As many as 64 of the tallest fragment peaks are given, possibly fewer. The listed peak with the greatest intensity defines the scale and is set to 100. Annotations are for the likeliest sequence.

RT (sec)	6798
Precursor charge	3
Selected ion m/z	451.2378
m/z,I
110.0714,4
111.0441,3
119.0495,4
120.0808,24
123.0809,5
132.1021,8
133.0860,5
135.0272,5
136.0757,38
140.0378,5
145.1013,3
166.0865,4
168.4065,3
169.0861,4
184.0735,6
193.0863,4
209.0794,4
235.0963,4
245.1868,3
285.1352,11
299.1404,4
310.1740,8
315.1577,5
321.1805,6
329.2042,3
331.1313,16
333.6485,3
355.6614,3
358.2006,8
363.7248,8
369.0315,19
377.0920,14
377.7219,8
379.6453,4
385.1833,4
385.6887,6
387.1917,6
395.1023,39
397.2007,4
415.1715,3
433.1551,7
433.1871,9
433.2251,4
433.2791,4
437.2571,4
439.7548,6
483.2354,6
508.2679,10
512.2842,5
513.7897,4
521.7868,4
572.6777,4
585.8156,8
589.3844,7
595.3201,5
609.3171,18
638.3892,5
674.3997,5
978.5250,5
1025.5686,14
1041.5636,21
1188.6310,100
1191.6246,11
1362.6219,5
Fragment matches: 120.0808 = imm. F, 136.0757 = imm. Y, 166.0865 = y1, 299.1404 = a2, 483.2354 = b3, 508.2679 = y3, 585.8156 = y8-H2O(2+), 609.3171 = y4, 1025.5686 = y7, 1188.6310 = y8
Best match: YYRIFTWRF, probability 98%
Elemental formula: C69H90N16O13 | Matched intensity: 38% | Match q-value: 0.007 | Protein's organism: Homo sapiens | Observed mass: 1350.692 Da

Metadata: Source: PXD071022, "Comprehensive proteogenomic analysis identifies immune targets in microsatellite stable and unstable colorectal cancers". Sample source (organism): Homo sapiens. No digest: the peptides were measured without adding a protease. Spectra from Orbitrap Ascend.